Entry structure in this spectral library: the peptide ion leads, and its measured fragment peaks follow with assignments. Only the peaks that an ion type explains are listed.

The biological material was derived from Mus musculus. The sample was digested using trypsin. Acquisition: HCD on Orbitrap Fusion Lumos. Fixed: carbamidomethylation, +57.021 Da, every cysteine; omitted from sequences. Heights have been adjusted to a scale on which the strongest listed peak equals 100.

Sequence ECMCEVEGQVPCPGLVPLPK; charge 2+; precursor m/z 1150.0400
226.154 9 y2-H2O
244.165 49 y2
258.090 11 int. PC
268.166 6 int. PGL
272.070 12 b2-H2O
290.079 30 b2
292.078 6 int. CM
367.235 12 int. PGLV
389.151 12 int. CEV
403.110 9 b3-H2O
421.119 20 b3
454.302 73 y4
525.249 14 int. PCPGL
553.159 5 a4
553.367 17 y5
563.140 9 b4-H2O
581.148 9 b4
624.318 37 int. PCPGLV
692.186 12 b5-H2O
710.190 16 b5
791.255 11 b6-H2O
809.262 11 b6
820.532 25 y8
938.308 10 b7
1077.612 100 y10
1123.384 10 b9
1176.677 22 y11
1204.423 8 b10-H2O
1222.455 10 b10
1287.713 8 y12-NH3
1361.754 23 y13
1490.799 15 y14
1589.882 9 y15
Certainty: 0.90